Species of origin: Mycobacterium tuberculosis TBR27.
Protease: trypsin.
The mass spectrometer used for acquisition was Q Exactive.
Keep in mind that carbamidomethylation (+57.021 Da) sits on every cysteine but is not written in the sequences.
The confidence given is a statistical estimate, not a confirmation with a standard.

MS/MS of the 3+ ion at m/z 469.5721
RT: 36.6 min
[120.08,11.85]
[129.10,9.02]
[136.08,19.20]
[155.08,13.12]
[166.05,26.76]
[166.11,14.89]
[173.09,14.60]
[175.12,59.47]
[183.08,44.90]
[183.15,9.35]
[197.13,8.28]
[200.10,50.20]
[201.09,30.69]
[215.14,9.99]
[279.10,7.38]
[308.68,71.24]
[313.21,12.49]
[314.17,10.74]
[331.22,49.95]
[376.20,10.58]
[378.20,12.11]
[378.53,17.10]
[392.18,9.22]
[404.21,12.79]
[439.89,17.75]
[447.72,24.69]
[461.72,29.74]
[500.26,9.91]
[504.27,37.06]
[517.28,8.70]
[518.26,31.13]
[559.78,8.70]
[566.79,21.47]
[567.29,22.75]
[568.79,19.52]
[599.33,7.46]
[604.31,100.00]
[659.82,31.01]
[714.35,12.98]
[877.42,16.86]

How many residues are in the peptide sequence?
The peptide is 12 residues long.

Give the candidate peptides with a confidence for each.
AQAEIYDVADRR
Match confidence: confident, 99%
Lower-ranked matches: n/a

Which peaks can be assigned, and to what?
604.31 (y_10 2+), 308.68 (y_5 2+), 175.12 (y_1), 200.10 (b_2), 331.22 (y_2), 183.08 (b_2-NH3), 504.27 (y_8 2+), 659.82 (y_11-NH3 2+), 201.09 (int AE), 447.72 (y_7 2+), 568.79 (y_9 2+), 136.08 (imm(Y)), 877.42 (y_7-NH3), 166.11 (y_2 2+), 173.09 (int AE-CO), 714.35 (y_6-NH3), 313.21 (y_2-H2O), 314.17 (int AEI), 500.26 (y_4-NH3), 392.18 (int IYD), 559.78 (y_9-H2O 2+), 279.10 (int YD)